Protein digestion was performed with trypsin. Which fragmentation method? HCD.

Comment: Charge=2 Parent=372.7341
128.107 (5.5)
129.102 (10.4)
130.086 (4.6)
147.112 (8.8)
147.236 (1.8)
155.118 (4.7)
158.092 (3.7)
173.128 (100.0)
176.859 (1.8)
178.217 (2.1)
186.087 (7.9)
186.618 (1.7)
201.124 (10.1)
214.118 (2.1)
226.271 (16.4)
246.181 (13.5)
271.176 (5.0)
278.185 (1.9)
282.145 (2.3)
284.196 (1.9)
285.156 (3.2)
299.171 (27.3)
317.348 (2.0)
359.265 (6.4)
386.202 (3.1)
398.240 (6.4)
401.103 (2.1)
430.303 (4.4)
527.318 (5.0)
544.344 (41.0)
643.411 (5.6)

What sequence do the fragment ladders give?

From precursor m/z 372.7341 and charge 2+, the neutral mass comes to 743.454 Da.

Start at 19.018 (water plus a proton) and follow the y series from the C-terminus:
y1 147.112: +128.094 = K
y2 246.181: +99.069 = V
y3 359.265: +113.084 = L/I
y4 430.303: +71.038 = A
y5 544.344: +114.041 = N
y6 643.411: +99.067 = V
What is left from the last y ion to MH+: 101.05 = T

Take a proton (1.007) as the start and read the b series from the N-terminus:
b2 201.124: +200.117 = a gap (could be L/I + S, or T + V, in either order)
b4 386.202: +185.078 = a gap (could be A + N, or G + Q, in either order)
Gap from the last b ion to MH+ - H2O: 340.25 = an unread stretch

Spectrum assigned to TVNALVK (calc. 743.454 Da). The masses do not tell L from I, so that choice is not read from the ladders.

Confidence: very high, 99%
Annotated peaks: 147.112 (y1), 246.181 (y2), 359.265 (y3), 430.303 (y4), 544.344 (y5), 643.411 (y6), 201.124 (b2), 386.202 (b4), 129.102 (y1-H2O), 130.086 (y1-NH3), 527.318 (y5-NH3), 173.128 (a2), 158.092 (NA-CO internal), 186.087 (NA internal), 214.118 (VN internal), 284.196 (ALV internal), 285.156 (VNA internal), 299.171 (NAL internal), 398.240 (VNAL internal)